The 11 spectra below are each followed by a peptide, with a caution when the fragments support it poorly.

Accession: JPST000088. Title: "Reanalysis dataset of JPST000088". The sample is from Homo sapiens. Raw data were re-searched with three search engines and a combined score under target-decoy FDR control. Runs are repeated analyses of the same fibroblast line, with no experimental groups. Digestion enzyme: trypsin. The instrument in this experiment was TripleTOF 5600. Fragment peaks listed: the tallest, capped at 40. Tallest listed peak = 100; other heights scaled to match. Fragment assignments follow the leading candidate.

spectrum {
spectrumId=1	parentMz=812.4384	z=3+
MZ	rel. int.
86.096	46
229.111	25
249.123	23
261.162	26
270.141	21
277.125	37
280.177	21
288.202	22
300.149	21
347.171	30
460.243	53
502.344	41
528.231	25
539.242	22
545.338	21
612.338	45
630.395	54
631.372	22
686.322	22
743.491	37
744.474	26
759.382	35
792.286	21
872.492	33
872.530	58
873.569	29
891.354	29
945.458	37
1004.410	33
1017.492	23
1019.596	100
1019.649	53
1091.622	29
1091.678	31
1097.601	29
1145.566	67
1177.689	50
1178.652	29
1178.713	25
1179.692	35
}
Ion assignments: 86.096 (Imm-L/I), 261.162 (b2), 288.202 (y2), 502.344 (y4), 630.395 (y5), 743.491 (y6), 872.530 (y7), 945.458 (b9), 1019.596 (y8), 1145.566 (b11), 1177.689 (y10)
Best match: LFAQLAGEDAEISAFELQTILR
Estimated confidence: highly likely
Mods: none
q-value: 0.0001

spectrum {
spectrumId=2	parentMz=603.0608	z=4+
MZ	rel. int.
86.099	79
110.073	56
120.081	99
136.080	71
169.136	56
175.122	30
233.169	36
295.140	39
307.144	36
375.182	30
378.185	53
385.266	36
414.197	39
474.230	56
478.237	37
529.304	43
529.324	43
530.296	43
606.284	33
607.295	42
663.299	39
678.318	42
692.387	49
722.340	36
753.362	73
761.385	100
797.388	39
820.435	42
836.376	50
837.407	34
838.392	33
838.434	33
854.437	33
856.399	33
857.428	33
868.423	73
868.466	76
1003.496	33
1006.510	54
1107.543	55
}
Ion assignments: 86.099 (Imm-L/I), 110.073 (Imm-H), 120.081 (Imm-F), 175.122 (y1), 529.304 (y5), 820.435 (y7), 838.434 (b8-H2O), 1003.496 (b9), 1006.510 (y9), 1107.543 (y10)
Best match: FQHVGTSVFLSVTGEQYGSPIR
Estimated confidence: highly likely
Mods: none
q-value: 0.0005

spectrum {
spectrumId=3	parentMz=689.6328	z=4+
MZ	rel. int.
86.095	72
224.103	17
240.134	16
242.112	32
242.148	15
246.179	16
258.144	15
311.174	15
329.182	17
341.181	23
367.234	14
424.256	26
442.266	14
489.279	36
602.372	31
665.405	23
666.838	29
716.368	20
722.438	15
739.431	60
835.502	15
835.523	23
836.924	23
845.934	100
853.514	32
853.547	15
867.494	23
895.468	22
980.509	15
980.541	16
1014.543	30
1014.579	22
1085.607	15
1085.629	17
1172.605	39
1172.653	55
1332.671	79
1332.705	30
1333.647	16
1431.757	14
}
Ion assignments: 86.095 (Imm-L/I), 242.148 (b3), 246.179 (y2), 329.182 (int ALGS), 489.279 (y4), 602.372 (y5), 665.405 (b8-H2O), 666.838 (y11 2+), 716.368 (y12 2+), 739.431 (y6), 835.502 (b10-H2O), 836.924 (y15-H2O 2+), 845.934 (y15 2+), 853.514 (b10), 867.494 (y7), 895.468 (y16 2+), 980.509 (y18 2+), 1014.543 (y8), 1085.607 (y9), 1172.605 (y10), 1332.671 (y11), 1431.757 (y12)
Best match: GALGSIALLGLVGTTVC(cam)SAFQHLGWVK
Estimated confidence: almost certain
Mods: carbamidomethylation on C17
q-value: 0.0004

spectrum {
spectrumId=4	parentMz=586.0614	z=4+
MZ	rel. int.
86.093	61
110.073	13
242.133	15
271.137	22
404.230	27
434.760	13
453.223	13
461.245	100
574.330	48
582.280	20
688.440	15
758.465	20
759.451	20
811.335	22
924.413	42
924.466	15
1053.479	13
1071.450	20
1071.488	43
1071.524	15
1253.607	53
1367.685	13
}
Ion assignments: 110.073 (Imm-H), 404.230 (y4), 434.760 (y9-H2O 2+), 461.245 (y5), 574.330 (y6), 758.465 (y8), 811.335 (b8), 924.413 (b9), 1053.479 (b10-H2O), 1071.488 (b10), 1253.607 (b12-H2O)
Best match: DGADIHSDLFISIAQALLGGTAR
Estimated confidence: highly likely
Mods: none
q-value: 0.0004

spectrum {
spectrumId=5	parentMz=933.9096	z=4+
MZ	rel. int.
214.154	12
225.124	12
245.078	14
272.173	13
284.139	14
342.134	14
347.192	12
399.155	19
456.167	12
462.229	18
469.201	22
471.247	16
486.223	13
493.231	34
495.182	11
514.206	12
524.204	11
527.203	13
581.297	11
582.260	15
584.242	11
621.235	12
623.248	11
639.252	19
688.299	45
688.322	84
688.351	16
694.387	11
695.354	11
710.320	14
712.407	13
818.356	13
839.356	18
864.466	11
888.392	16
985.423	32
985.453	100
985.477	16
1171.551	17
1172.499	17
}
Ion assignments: 214.154 (a2), 225.124 (b2-NH3), 245.078 (int ED), 342.134 (int PED), 347.192 (y3), 399.155 (int PGED), 462.229 (y4), 469.201 (b4-NH3), 471.247 (int LEDI), 486.223 (b4), 493.231 (y9 2+), 581.297 (b5-H2O), 688.322 (y6), 694.387 (b6-H2O), 695.354 (b6-NH3), 888.392 (y8), 985.453 (y9)
Best match: QLEDILSTYC(cam)VDNNQGGPGEDGAQGEPAEPEDAEK
Estimated confidence: about even

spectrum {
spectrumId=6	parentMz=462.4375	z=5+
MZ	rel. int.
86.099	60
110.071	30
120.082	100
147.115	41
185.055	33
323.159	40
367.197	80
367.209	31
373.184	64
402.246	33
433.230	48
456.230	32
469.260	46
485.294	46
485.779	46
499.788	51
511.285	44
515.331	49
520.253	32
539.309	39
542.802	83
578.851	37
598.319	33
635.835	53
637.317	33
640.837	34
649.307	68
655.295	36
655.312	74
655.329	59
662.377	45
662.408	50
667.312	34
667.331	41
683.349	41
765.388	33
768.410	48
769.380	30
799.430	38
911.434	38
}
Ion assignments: 86.099 (Imm-L/I), 110.071 (Imm-H), 120.082 (Imm-F), 147.115 (y1), 433.230 (y9 2+), 456.230 (b9 2+), 469.260 (y5), 520.253 (b10 2+), 637.317 (y7-H2O), 649.307 (b7-H2O), 655.312 (y7), 667.312 (b7), 768.410 (y8), 911.434 (b9)
Best match: GQHVTGSPFQFTVGPLGEGGAHK
Estimated confidence: highly likely
Mods: none
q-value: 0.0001

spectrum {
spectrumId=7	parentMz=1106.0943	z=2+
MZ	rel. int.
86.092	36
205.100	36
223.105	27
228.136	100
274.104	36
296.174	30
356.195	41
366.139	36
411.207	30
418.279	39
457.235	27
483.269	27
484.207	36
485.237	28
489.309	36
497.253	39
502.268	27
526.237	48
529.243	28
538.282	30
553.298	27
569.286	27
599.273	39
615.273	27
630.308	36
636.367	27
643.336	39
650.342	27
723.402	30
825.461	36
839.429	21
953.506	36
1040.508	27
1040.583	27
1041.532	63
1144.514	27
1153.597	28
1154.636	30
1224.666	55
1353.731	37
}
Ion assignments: 228.136 (b2), 489.309 (y5), 636.367 (y6), 723.402 (y7), 953.506 (y9), 1040.508 (y10), 1041.532 (b10-NH3), 1153.597 (y11), 1154.636 (b11-NH3), 1224.666 (y12)
Best match: INLGFNSIQALSETSFAGLTK
Estimated confidence: highly likely
Mods: none
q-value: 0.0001

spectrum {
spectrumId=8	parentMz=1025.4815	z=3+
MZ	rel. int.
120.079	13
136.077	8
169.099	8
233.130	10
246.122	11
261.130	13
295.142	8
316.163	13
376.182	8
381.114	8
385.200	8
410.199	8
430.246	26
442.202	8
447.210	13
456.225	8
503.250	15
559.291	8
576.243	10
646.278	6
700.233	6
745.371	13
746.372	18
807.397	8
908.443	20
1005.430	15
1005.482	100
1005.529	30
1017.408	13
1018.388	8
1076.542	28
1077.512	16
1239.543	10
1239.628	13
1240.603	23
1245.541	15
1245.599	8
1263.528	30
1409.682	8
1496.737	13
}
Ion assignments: 120.079 (Imm-F), 136.077 (Imm-Y), 169.099 (int PA), 316.163 (y3-NH3), 430.246 (y4), 447.210 (int PYW), 503.250 (y8 2+), 559.291 (y5), 745.371 (y6), 908.443 (y7), 1005.482 (y8), 1017.408 (b9), 1076.542 (y9), 1245.541 (b11-H2O), 1409.682 (y12), 1496.737 (y13)
Best match: EVGTSYGC(cam)YFVPAFSGLYAPYWEPSAR
Estimated confidence: highly likely
Mods: carbamidomethylation on C8
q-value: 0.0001

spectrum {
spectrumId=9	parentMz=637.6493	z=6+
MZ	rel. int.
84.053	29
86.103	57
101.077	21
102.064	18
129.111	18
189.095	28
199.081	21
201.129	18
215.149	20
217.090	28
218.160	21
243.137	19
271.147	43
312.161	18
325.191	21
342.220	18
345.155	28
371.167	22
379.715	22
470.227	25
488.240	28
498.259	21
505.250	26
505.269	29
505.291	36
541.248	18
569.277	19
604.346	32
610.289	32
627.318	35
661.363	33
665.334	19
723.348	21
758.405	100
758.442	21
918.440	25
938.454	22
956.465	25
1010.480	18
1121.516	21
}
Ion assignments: 271.147 (b3), 379.715 (y8 2+), 470.227 (int PGVTD), 488.240 (y5-NH3), 498.259 (b5), 505.269 (y5), 610.289 (b6-NH3), 627.318 (b6), 661.363 (y7), 758.405 (y8), 918.440 (y9), 938.454 (b9-H2O), 956.465 (b9)
Best match: VGNVQELSELSEQVLETLHDAMHETLC(cam)PGVTDAAK
Estimated confidence: about even

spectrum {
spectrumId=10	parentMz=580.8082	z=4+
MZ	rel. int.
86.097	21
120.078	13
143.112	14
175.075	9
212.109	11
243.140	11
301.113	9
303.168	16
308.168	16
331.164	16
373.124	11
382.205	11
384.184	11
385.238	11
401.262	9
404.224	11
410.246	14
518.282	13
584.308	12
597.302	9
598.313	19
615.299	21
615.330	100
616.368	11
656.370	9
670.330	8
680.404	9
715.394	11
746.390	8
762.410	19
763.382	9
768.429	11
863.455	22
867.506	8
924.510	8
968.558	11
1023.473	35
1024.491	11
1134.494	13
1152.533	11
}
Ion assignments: 86.097 (Imm-L/I), 120.078 (Imm-F), 175.075 (b2), 303.168 (a4), 308.168 (y6 2+), 331.164 (b4), 384.184 (b5-H2O), 404.224 (y4), 518.282 (y5), 584.308 (b7-H2O), 597.302 (y6-H2O), 615.330 (y6), 715.394 (b8), 762.410 (y7), 768.429 (b9-H2O), 863.455 (y8), 867.506 (b10-H2O), 924.510 (b11-H2O), 1023.473 (y9), 1134.494 (y10-H2O), 1152.533 (y10)
Best match: SSGVALSIAVGLLEC(cam)TFPNTGAR
Estimated confidence: highly likely
Mods: carbamidomethylation on C15
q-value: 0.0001

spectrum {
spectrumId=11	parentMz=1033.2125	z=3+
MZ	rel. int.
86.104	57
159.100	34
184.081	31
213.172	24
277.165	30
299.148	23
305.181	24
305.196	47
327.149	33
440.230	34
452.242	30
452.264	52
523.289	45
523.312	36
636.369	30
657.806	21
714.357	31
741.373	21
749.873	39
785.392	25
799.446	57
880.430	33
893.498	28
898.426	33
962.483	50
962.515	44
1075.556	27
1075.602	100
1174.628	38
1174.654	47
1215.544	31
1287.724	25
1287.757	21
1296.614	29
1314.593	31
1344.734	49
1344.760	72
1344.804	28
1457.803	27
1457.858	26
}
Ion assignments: 305.181 (y3), 327.149 (b3-H2O), 440.230 (int GPWV), 452.242 (y4), 523.289 (y5), 636.369 (y6), 799.446 (y7), 898.426 (b8), 962.483 (y8), 1075.602 (y9), 1174.654 (y10), 1215.544 (b11), 1287.724 (y11), 1296.614 (b12-H2O), 1314.593 (b12), 1344.760 (y12), 1457.858 (y13)
Best match: GTWNGPWVSTEVLAAAIGLVIYYLAFSAK
Estimated confidence: almost certain
Mods: none
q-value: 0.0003